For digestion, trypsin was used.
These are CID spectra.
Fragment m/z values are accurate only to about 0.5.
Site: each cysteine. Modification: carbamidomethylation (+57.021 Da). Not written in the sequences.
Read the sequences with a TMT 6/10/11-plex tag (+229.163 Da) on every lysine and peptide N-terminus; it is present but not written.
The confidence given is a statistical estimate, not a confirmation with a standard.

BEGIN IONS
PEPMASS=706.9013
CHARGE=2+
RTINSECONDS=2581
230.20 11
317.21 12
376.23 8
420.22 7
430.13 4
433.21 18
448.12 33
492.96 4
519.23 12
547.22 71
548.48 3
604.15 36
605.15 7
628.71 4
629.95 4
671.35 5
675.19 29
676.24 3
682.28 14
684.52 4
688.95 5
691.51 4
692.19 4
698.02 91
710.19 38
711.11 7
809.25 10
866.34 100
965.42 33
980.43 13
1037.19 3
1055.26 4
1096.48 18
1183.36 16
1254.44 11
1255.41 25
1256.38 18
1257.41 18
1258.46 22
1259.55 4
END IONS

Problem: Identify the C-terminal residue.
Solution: That is lysine (K).

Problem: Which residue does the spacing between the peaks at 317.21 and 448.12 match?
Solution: The residue mass of methionine (M) is 131.04, which matches the gap of 130.91.

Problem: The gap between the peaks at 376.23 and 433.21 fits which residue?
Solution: The gap equals 56.98 and corresponds to glycine (G), which has a residue mass of 57.02.

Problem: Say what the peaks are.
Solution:
* 376.23 = y1 +K
* 433.21 = y2 +G
* 710.19 = y4 +YN
* 809.25 = y5 +V
* 866.34 = y6 +G
* 965.42 = y7 +V
* 1096.48 = y8 +M
* 317.21 = b1 +S
* 448.12 = b2 +M
* 604.15 = b4 +VG
* 980.43 = b7 +VYN
* 692.19 = y4-H2O
* 430.13 = b2-H2O
* 420.22 = a2
* 519.23 = a3
* 675.19 = a5
* 547.22 = y3 or b3
* 698.02 = prec-H2O 2+
* 605.15 = b4 13C
* 711.11 = y4 13C

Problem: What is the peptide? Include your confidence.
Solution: SMVGVYNGK (prob. 99%)

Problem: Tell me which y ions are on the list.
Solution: y1, y2, y4, y5, y6, y7 and y8.

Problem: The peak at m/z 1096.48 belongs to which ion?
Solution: Ion: y8. m/z: 1096.48. Corresponds to the last 8 residues (MVGVYNGK), charge 1+.